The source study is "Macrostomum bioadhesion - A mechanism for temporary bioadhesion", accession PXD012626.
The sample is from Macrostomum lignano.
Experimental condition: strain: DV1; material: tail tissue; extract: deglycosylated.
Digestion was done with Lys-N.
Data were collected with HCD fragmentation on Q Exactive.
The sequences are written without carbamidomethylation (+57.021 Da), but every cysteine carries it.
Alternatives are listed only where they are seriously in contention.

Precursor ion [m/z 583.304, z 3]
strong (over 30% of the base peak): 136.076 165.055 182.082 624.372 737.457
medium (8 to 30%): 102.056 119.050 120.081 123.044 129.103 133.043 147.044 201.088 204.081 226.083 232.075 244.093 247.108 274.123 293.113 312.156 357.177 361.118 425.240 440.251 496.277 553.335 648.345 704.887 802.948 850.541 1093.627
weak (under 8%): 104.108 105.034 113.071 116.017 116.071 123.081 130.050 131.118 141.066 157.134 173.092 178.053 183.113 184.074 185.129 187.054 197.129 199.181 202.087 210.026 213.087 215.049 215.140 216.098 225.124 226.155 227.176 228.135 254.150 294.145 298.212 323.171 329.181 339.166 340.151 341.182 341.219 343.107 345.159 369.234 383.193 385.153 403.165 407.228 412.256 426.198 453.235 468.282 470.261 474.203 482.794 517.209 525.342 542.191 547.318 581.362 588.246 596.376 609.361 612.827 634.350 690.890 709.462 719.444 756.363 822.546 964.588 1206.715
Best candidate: KPDVLALINEICAEY
Match confidence: 99%
Not ruled out: none in contention
Mods: only the fixed ones; Theoretical neutral mass: 1746.8862 Da; Matched intensity: 57%
Fragment annotation: 102.056 (Imm-E) | 133.043 (Imm-C(cam)) | 136.076 (Imm-Y) | 182.082 (y1) | 226.155 (b2) | 293.113 (y2-H2O) | 298.212 (int. LAL) | 312.156 (int. PDV) | 323.171 (b3-H2O) | 339.166 (int. INE-H2O) | 341.182 (b3) | 341.219 (int. LIN) | 343.107 (int. CAE-H2O) | 345.159 (int. ICA) | 357.177 (int. INE) | 361.118 (int. CAE) | 369.234 (b7^2) | 385.153 (int. EIC-H2O) | 403.165 (int. EIC) | 412.256 (a4) | 425.240 (int. PDVL) | 440.251 (b4) | 470.261 (int. LINE) | 474.203 (int. EICA) | 482.794 (b9^2) | 496.277 (int. PDVLA) | 517.209 (int. NEIC) | 525.342 (a5) | 542.191 (y4) | 547.318 (b10^2) | 553.335 (b5) | 596.376 (a6) | 609.361 (int. PDVLAL) | 624.372 (b6) | 709.462 (a7) | 719.444 (b7-H2O) | 737.457 (b7) | 822.546 (a8) | 850.541 (b8) | 964.588 (b9) | 1093.627 (b10) | 1206.715 (b11)